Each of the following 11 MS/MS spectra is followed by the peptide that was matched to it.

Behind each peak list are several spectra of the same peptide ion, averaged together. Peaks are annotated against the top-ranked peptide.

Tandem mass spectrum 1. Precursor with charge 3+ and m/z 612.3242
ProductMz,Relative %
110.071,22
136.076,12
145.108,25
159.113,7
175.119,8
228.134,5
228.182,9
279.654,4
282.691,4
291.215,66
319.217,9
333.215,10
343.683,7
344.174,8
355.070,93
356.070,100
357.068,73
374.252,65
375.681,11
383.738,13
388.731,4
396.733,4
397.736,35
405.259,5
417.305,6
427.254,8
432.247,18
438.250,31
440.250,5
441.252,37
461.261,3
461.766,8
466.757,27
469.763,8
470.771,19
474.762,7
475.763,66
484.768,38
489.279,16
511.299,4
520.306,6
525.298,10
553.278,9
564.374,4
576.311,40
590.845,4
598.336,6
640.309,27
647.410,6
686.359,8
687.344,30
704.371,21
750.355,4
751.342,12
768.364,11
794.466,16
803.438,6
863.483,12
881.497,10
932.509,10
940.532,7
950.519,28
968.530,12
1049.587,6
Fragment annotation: {"291.22": "y1 +K(itraq4)", "438.25": "y2 +M(ox)", "553.28": "y3 +D", "640.31": "y4 +S", "768.36": "y5 +Q", "417.31": "b1 +(itraq4)-K(itraq4)", "564.37": "b2 +F", "282.69": "b2(2+)", "333.22": "b3(2+) +T", "794.47": "b4 +E", "397.74": "b4(2+)", "881.50": "b5 +S", "441.25": "b5(2+)", "968.53": "b6 +S", "484.77": "b6(2+)", "598.34": "b8(2+) +VQ", "374.25": "y2-64", "489.28": "y3-64", "576.31": "y4-64", "704.37": "y5-64", "750.36": "y5-18", "751.34": "y5-17", "375.68": "y5-18(2+)", "803.44": "y6-64", "647.41": "b3-18", "388.73": "b4-18(2+)", "863.48": "b5-18", "432.25": "b5-18(2+)", "950.52": "b6-18", "475.76": "b6-18(2+)", "1049.59": "b7-18", "525.30": "b7-18(2+)", "940.53": "a6", "228.13": "int VQ", "145.11": "whole tag"}
Best candidate: (itraq4)-K(itraq4)FTESSVQSDM(ox)K(itraq4) (very high, 99%)
Mods: an iTRAQ 4-plex tag on the N-terminus, an iTRAQ 4-plex tag on K1, oxidation on M11 and an iTRAQ 4-plex tag on K12 | Formula: C70[13C]9H131N18[15N]3O26S | Share of listed intensity explained: 57%

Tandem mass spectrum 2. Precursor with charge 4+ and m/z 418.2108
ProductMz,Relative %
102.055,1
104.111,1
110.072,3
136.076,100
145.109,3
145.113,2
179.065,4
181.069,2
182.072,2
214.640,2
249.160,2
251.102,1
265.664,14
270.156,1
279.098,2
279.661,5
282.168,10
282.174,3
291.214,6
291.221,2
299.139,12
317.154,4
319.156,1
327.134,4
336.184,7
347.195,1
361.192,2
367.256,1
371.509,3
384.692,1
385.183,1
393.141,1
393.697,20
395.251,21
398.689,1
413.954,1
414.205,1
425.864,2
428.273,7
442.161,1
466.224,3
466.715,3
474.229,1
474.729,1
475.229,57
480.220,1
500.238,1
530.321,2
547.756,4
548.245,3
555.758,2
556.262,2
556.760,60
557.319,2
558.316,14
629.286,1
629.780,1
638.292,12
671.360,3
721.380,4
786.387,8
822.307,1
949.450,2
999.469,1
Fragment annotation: {"291.21": "y1 +K(itraq4)", "428.27": "y2 +H", "214.64": "y2(2+)", "557.32": "y3 +E", "671.36": "y4 +N", "336.18": "y4(2+)", "786.39": "y5 +D", "393.70": "y5(2+)", "949.45": "y6 +Y", "475.23": "y6(2+)", "317.15": "y6(3+)", "556.76": "y7(2+) +Y", "371.51": "y7(3+)", "638.29": "y8(2+) +Y", "425.86": "y8(3+)", "282.17": "b1 +(itraq4)-H", "395.25": "b2 +I", "558.32": "b3 +Y", "279.66": "b3(2+)", "721.38": "b4 +Y", "361.19": "b4(2+)", "999.47": "b6 +YD", "500.24": "b6(2+)", "270.16": "y3-18(2+)", "384.69": "y5-18(2+)", "385.18": "y5-17(2+)", "466.22": "y6-18(2+)", "466.72": "y6-17(2+)", "547.76": "y7-18(2+)", "629.29": "y8-18(2+)", "629.78": "y8-17(2+)", "367.26": "a2", "530.32": "a3", "413.95": "precursor-17(4+)", "251.10": "int YD-28", "279.10": "int YD", "299.14": "int YY-28", "327.13": "int YY", "393.14": "int YDN", "442.16": "int YYD", "102.06": "Imm-E", "110.07": "Imm-H", "136.08": "Imm-Y", "145.11": "whole tag", "414.21": "precursor-17(4+)+i"}
Best candidate: (itraq4)-HIYYYDNEHK(itraq4) (very high, 99%)
Mods: an iTRAQ 4-plex tag on the N-terminus and an iTRAQ 4-plex tag on K10 | Formula: C72[13C]6H108N18[15N]2O21 | Share of listed intensity explained: 89%

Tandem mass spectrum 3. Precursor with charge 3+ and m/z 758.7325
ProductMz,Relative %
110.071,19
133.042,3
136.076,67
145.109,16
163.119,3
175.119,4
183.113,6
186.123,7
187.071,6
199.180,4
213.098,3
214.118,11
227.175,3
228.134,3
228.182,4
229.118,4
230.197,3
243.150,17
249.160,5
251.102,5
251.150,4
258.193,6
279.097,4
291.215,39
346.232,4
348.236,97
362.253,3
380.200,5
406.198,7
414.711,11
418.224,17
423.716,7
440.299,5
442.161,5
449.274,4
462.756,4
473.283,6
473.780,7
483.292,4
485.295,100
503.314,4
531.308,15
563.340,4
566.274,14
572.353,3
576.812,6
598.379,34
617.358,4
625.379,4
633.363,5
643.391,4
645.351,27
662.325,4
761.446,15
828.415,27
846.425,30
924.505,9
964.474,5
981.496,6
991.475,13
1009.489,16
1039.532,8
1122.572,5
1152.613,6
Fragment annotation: {"291.22": "y1 +K(itraq4)", "348.24": "y2 +G", "485.30": "y3 +H", "243.15": "y3(2+)", "598.38": "y4 +I", "761.45": "y5 +Y", "924.51": "y6 +Y", "462.76": "y6(2+)", "1039.53": "y7 +D", "1152.61": "y8 +L", "576.81": "y8(2+)", "258.19": "b1 +(itraq4)-I", "418.22": "b2 +C(cam)", "531.31": "b3 +L", "645.35": "b4 +N", "846.43": "b6 +NS", "1009.49": "b7 +Y", "1122.57": "b8 +I", "828.42": "b6-18", "991.48": "b7-18", "230.20": "a1", "503.31": "a3", "617.36": "a4", "981.50": "a7", "199.18": "int IL-28", "227.18": "int IL", "228.13": "int LN", "229.12": "int LD", "251.10": "int SY", "251.15": "int IH", "279.10": "int DY", "442.16": "int DYY", "110.07": "Imm-H", "133.04": "Imm-C(cam)", "136.08": "Imm-Y", "145.11": "whole tag"}
Best candidate: (itraq4)-IC(cam)LNNSYILDYYIHGK(itraq4) (very high, 99%)
Mods: an iTRAQ 4-plex tag on the N-terminus, carbamidomethylation on C2 and an iTRAQ 4-plex tag on K16 | Formula: C99[13C]6H160N24[15N]2O28S | Share of listed intensity explained: 81%

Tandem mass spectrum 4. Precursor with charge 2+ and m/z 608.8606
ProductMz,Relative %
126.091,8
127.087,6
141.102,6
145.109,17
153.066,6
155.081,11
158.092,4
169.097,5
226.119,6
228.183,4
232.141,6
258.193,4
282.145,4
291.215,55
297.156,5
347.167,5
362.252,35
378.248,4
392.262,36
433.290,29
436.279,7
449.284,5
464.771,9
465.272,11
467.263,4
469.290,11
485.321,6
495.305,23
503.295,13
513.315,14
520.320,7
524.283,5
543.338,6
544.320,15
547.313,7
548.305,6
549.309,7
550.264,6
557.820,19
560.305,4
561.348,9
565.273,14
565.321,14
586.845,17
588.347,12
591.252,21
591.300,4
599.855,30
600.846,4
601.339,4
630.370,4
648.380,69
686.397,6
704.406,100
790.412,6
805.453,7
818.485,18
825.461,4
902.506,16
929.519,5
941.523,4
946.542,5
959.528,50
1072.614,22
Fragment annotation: {"291.22": "y1 +K(itraq4)", "392.26": "y2 +T", "520.32": "y3 +Q", "704.41": "y5 +PS", "805.45": "y6 +T", "902.51": "y7 +P", "959.53": "y8 +G", "258.19": "b1 +(itraq4)-L", "513.32": "b4 +GPT", "825.46": "b7 +PSQ", "503.30": "y3-17", "686.40": "y5-18", "941.52": "y8-18", "495.31": "b4-18", "485.32": "a4", "599.86": "precursor-18(2+)", "127.09": "int GP-28", "155.08": "int GP", "145.11": "whole tag"}
Best candidate: (itraq4)-LGPTPSQTK(itraq4) (very high, 99%)
Mods: an iTRAQ 4-plex tag on the N-terminus and an iTRAQ 4-plex tag on K9 | Formula: C48[13C]6H93N13[15N]2O16 | Share of listed intensity explained: 46%

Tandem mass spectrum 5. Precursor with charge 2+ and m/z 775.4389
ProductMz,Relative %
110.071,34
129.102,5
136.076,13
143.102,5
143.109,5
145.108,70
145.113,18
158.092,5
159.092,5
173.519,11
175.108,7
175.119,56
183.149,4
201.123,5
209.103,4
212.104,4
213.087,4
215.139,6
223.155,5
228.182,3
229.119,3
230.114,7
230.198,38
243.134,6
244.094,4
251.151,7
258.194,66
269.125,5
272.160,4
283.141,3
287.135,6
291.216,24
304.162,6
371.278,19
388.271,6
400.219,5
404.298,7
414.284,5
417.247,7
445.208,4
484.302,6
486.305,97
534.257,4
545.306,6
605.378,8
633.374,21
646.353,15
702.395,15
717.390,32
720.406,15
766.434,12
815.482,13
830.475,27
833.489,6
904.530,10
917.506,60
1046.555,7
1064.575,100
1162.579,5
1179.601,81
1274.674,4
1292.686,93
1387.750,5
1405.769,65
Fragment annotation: {"175.12": "y1 +R", "304.16": "y2 +E", "417.25": "y3 +I", "545.31": "y4 +Q", "646.35": "y5 +T", "717.39": "y6 +A", "830.48": "y7 +L", "917.51": "y8 +S", "1064.58": "y9 +F", "1179.60": "y10 +D", "1292.69": "y11 +I", "258.19": "b1 +(itraq4)-I", "371.28": "b2 +I", "486.31": "b3 +D", "633.37": "b4 +F", "720.41": "b5 +S", "833.49": "b6 +L", "904.53": "b7 +A", "158.09": "y1-17", "287.14": "y2-17", "400.22": "y3-17", "1046.56": "y9-18", "1162.58": "y10-17", "1274.67": "y11-18", "702.40": "b5-18", "815.48": "b6-18", "230.20": "a1", "605.38": "a4", "766.43": "precursor-18(2+)", "201.12": "int SL", "212.10": "int TQ-18", "215.14": "int IE-28", "229.12": "int ID", "230.11": "int TQ", "243.13": "int IE", "272.16": "int SLA", "145.11": "whole tag"}
Best candidate: (itraq4)-IIDFSLATQIER (very high, 99%)
Mods: an iTRAQ 4-plex tag on the N-terminus | Formula: C67[13C]3H116N17[15N]O21 | Share of listed intensity explained: 78%

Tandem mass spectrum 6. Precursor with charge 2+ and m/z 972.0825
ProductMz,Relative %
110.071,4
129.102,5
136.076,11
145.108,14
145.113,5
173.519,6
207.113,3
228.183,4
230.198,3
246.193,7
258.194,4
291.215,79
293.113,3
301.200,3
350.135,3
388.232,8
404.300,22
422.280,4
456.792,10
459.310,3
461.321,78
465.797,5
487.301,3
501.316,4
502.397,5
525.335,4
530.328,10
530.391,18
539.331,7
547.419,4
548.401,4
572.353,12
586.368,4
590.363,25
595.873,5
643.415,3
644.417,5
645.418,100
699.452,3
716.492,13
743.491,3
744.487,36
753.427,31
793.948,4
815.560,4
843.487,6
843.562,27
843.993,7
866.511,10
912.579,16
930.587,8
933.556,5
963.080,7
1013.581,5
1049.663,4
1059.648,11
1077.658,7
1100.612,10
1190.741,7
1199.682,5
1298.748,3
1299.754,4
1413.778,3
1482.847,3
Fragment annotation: {"291.22": "y1 +K(itraq4)", "404.30": "y2 +I", "461.32": "y3 +G", "590.36": "y4 +E", "753.43": "y5 +Y", "866.51": "y6 +I", "1013.58": "y7 +F", "1100.61": "y8 +S", "1199.68": "y9 +V", "1298.75": "y10 +V", "1413.78": "y11 +D", "843.49": "y12(2+) +K(itraq4)", "258.19": "b1 +(itraq4)-I", "530.39": "b2 +K(itraq4)", "645.42": "b3 +D", "744.49": "b4 +V", "843.56": "b5 +V", "930.59": "b6 +S", "465.80": "b6(2+)", "1077.66": "b7 +F", "539.33": "b7(2+)", "1190.74": "b8 +I", "595.87": "b8(2+)", "1482.85": "b10 +YE", "572.35": "y4-18", "912.58": "b6-18", "456.79": "b6-18(2+)", "1059.65": "b7-18", "530.33": "b7-18(2+)", "230.20": "a1", "502.40": "a2", "716.49": "a4", "815.56": "a5", "1049.66": "a7", "963.08": "precursor-18(2+)", "293.11": "int YE", "350.14": "int YEG", "388.23": "int K(itraq4)D", "487.30": "int K(itraq4)DV", "586.37": "int K(itraq4)DVV", "136.08": "Imm-Y", "145.11": "whole tag", "843.99": "y12(2+)+i", "1299.75": "y10+i"}
Best candidate: (itraq4)-IK(itraq4)DVVSFIYEGIK(itraq4) (very high, 99%)
Mods: an iTRAQ 4-plex tag on the N-terminus, an iTRAQ 4-plex tag on K2 and an iTRAQ 4-plex tag on K13 | Formula: C84[13C]9H151N18[15N]3O23 | Share of listed intensity explained: 89%

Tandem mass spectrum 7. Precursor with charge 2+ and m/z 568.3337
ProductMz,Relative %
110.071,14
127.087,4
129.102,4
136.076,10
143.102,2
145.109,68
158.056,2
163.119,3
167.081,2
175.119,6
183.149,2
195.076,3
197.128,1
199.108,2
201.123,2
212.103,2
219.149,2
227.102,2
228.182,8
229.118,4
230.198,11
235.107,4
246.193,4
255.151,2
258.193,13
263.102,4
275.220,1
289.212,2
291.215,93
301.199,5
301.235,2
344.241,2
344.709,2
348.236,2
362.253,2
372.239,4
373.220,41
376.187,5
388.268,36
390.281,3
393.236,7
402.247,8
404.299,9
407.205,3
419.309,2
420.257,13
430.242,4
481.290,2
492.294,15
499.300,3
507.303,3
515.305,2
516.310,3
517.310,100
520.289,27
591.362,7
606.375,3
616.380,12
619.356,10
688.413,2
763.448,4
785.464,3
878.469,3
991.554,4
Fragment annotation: {"291.22": "y1 +K(itraq4)", "420.26": "y2 +E", "517.31": "y3 +P", "616.38": "y4 +V", "763.45": "y5 +F", "878.47": "y6 +D", "258.19": "b1 +(itraq4)-L", "373.22": "b2 +D", "520.29": "b3 +F", "619.36": "b4 +V", "402.25": "y2-18", "499.30": "y3-18", "230.20": "a1", "492.29": "a3", "591.36": "a4", "197.13": "int VP", "199.11": "int PE-28", "227.10": "int PE", "235.11": "int DF-28", "263.10": "int DF", "145.11": "whole tag"}
Best candidate: (itraq4)-LDFVPEK(itraq4) (very high, 99%)
Mods: an iTRAQ 4-plex tag on the N-terminus and an iTRAQ 4-plex tag on K7 | Formula: C48[13C]6H86N10[15N]2O14 | Share of listed intensity explained: 70%

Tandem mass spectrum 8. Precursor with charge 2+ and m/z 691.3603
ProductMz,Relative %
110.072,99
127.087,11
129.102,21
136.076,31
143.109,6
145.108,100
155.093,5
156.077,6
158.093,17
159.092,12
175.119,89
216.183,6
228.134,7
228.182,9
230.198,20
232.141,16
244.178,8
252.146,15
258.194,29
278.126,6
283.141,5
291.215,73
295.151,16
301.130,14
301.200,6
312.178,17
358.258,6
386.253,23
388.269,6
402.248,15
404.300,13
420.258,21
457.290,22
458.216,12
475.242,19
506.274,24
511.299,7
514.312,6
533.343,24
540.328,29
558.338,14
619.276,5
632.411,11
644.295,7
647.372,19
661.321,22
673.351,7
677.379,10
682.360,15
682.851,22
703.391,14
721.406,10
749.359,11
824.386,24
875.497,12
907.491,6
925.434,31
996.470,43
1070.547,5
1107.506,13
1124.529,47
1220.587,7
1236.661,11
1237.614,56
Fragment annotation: {"175.12": "y1 +R", "312.18": "y2 +H", "475.24": "y3 +Y", "661.32": "y4 +W", "824.39": "y5 +Y", "925.43": "y6 +T", "996.47": "y7 +A", "1124.53": "y8 +Q", "258.19": "b1 +(itraq4)-L", "386.25": "b2 +Q", "457.29": "b3 +A", "558.34": "b4 +T", "721.41": "b5 +Y", "1070.55": "b7 +WY", "158.09": "y1-17", "295.15": "y2-17", "458.22": "y3-17", "644.30": "y4-17", "1107.51": "y8-17", "540.33": "b4-18", "703.39": "b5-18", "230.20": "a1", "358.26": "a2", "682.36": "precursor-18(2+)", "682.85": "precursor-17(2+)", "301.13": "int YH", "110.07": "Imm-H", "136.08": "Imm-Y", "159.09": "Imm-W", "145.11": "whole tag"}
Best candidate: (itraq4)-LQATYWYHR (very high, 99%)
Mods: an iTRAQ 4-plex tag on the N-terminus | Formula: C63[13C]3H92N17[15N]O15 | Share of listed intensity explained: 63%

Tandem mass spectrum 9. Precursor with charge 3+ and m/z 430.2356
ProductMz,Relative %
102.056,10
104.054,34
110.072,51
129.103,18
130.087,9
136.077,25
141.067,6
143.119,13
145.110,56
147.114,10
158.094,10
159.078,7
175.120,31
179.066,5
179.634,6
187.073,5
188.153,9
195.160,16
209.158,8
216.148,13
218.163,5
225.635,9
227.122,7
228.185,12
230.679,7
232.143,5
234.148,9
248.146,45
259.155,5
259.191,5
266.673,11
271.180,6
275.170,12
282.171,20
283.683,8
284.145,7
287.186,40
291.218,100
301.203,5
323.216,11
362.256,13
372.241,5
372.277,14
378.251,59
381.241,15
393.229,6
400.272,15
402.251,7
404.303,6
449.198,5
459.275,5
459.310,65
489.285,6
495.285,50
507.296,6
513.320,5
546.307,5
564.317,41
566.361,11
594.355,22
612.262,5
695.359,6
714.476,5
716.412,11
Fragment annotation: {"291.22": "y1 +K(itraq4)", "378.25": "y2 +S", "507.30": "y3 +E", "564.32": "y4 +G", "695.36": "y5 +M", "282.17": "b1 +(itraq4)-H", "381.24": "b2 +V", "495.29": "b3 +N", "248.15": "b3(2+)", "594.36": "b4 +V", "489.29": "y3-18", "546.31": "y4-18", "566.36": "a4", "159.08": "int GE-28", "187.07": "int GE", "102.06": "Imm-E", "104.05": "Imm-M", "110.07": "Imm-H", "145.11": "whole tag"}
Best candidate: (itraq4)-HVNVMGESK(itraq4) (very high, 99%)
Mods: an iTRAQ 4-plex tag on the N-terminus and an iTRAQ 4-plex tag on K9 | Formula: C49[13C]6H93N15[15N]2O16S | Share of listed intensity explained: 52%

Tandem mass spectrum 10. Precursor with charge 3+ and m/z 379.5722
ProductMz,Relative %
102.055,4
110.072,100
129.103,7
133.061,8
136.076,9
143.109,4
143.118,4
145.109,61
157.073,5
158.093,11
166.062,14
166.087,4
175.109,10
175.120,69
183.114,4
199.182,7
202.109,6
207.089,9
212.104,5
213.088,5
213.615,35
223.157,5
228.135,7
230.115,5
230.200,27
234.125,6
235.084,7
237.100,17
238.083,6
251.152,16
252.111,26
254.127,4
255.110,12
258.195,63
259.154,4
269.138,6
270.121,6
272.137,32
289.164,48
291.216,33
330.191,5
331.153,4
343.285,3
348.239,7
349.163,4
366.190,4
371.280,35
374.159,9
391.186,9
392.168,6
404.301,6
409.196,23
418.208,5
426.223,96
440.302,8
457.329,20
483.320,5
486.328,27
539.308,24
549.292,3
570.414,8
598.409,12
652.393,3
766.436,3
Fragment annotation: {"175.12": "y1 +R", "289.16": "y2 +N", "426.22": "y3 +H", "213.62": "y3(2+)", "539.31": "y4 +L", "652.39": "y5 +L", "766.44": "y6 +N", "258.20": "b1 +(itraq4)-I", "371.28": "b2 +L", "598.41": "b4 +NL", "158.09": "y1-17", "272.14": "y2-17", "409.20": "y3-17", "230.20": "a1", "343.29": "a2", "457.33": "a3", "570.41": "a4", "223.16": "int LH-28", "228.14": "int LN", "251.15": "int LH", "252.11": "int HN", "110.07": "Imm-H", "145.11": "whole tag"}
Best candidate: (itraq4)-ILNLLHNR (very high, 99%)
Mods: an iTRAQ 4-plex tag on the N-terminus | Formula: C48[13C]3H89N16[15N]O12 | Share of listed intensity explained: 70%

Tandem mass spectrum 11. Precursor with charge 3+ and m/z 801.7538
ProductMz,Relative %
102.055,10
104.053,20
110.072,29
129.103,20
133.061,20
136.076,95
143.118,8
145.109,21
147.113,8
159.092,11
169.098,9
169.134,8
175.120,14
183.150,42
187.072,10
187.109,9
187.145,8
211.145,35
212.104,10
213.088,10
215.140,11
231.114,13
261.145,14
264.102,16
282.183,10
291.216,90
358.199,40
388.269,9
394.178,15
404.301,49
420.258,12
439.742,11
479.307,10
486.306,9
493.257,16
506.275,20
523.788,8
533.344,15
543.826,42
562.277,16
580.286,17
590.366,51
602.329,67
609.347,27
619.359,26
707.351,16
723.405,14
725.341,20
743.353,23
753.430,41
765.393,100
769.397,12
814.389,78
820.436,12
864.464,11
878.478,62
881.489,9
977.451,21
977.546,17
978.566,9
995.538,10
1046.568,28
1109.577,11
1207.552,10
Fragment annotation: {"291.22": "y1 +K(itraq4)", "404.30": "y2 +L", "533.34": "y3 +E", "590.37": "y4 +G", "753.43": "y5 +Y", "881.49": "y6 +Q", "995.54": "y7 +N", "1109.58": "y8 +N", "602.33": "b4", "765.39": "b5 +Y", "878.48": "b6 +L", "977.55": "b7 +V", "864.46": "y6-17", "1046.57": "b8-18", "169.10": "int VS-18", "187.07": "int GE", "187.11": "int VS", "231.11": "int VM", "102.06": "Imm-E", "104.05": "Imm-M", "136.08": "Imm-Y", "145.11": "whole tag"}
Best candidate: (itraq4)-LNTEYLVSVMNNQYGELK(itraq4) (very high, 99%)
Mods: an iTRAQ 4-plex tag on the N-terminus and an iTRAQ 4-plex tag on K18 | Formula: C101[13C]6H171N25[15N]2O33S | Share of listed intensity explained: 49%

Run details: Sample organism: Plasmodium falciparum. Note that fragmentation was by HCD.